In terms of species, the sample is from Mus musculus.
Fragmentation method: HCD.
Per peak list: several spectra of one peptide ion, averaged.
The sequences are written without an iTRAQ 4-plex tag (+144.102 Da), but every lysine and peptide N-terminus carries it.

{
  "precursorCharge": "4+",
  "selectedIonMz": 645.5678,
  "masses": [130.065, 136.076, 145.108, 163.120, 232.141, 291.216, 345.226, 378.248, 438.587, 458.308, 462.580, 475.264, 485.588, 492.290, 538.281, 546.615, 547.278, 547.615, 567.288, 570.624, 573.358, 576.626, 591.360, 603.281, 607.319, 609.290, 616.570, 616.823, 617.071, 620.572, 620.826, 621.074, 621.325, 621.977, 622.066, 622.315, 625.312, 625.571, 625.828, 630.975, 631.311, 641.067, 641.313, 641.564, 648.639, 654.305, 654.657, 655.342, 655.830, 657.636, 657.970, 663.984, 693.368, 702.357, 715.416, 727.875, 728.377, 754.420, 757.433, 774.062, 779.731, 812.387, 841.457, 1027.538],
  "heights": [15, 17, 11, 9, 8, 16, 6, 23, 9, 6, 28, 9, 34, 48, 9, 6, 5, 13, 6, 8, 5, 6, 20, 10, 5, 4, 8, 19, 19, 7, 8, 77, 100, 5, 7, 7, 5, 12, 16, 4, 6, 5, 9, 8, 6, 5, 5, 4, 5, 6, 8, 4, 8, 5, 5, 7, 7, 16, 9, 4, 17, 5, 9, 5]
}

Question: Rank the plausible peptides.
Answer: SILQEENRRDS(+79.97)WSYVNSK
Confidence: 95%
Alternatives: SILQEENRRDSWS(+79.97)YVNSK, probability 5%
Same sequence; the site is what is uncertain.

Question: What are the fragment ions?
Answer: 291.216 (y1) | 378.248 (y2) | 492.290 (y3) | 591.360 (y4) | 754.420 (y5) | 841.457 (y6) | 1027.538 (y7) | 232.141 (b1) | 345.226 (b2) | 458.308 (b3) | 715.416 (b5) | 693.368 (b10^2) | 462.580 (b10^3) | 609.290 (b13^3) | 475.264 (y3-NH3) | 727.875 (b11-H3PO4^2) | 621.074 (precursor-H3PO4^4) | 641.067 (precursor-H2O^4) | 641.313 (precursor-NH3^4) | 136.076 (imm Y) | 145.108 (cleaved tag) | 621.325 (precursor-H3PO4^4 isotope) | 641.564 (precursor-NH3^4 isotope) | 728.377 (b11-H3PO4^2 isotope)

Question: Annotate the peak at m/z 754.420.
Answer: m/z 754.420 corresponds to y5, i.e. the last 5 residues (YVNSK), charge 1+.

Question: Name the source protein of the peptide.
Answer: Integrin alpha-4 (Itga4, Q00651), residues 1018 to 1035.